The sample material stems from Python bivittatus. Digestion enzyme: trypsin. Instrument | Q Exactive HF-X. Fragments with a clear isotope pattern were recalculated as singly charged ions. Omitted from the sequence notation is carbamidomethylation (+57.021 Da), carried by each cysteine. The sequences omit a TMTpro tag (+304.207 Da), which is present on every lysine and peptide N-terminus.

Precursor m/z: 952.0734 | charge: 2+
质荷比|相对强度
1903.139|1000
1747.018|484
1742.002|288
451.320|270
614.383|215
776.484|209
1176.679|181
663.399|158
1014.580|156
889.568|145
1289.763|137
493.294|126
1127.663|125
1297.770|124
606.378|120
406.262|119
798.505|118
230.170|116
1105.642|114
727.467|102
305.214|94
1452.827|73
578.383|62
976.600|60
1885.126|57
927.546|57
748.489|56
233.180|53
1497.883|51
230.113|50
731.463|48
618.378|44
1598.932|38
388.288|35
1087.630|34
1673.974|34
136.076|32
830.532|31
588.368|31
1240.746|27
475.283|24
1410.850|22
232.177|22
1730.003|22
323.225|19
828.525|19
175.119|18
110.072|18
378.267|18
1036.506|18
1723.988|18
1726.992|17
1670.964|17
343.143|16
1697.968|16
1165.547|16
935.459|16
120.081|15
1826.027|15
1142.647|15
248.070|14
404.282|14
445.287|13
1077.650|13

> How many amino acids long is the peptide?
12 residues.

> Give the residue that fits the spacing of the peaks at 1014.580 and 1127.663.
For a gap of 113.083, the match is leucine or isoleucine (L/I), with residue mass 113.084.

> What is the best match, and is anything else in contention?
TSIGILSEALYK
Conf.: firm

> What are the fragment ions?
136.076,imm Y
305.214,intact tag
378.267,a1
406.262,b1
451.320,y1
475.283,b2-H2O
493.294,b2
578.383,a3
588.368,b3-H2O
606.378,b3
614.383,y2
663.399,b4
727.467,y3
748.489,a5
776.484,b5
798.505,y4
889.568,b6
927.546,y5
976.600,b7
1014.580,y6
1077.650,a8
1087.630,b8-H2O
1105.642,b8
1127.663,y7
1176.679,b9
1240.746,y8
1289.763,b10
1297.770,y9
1410.850,y10
1452.827,b11
1497.883,y11
1903.139,precursor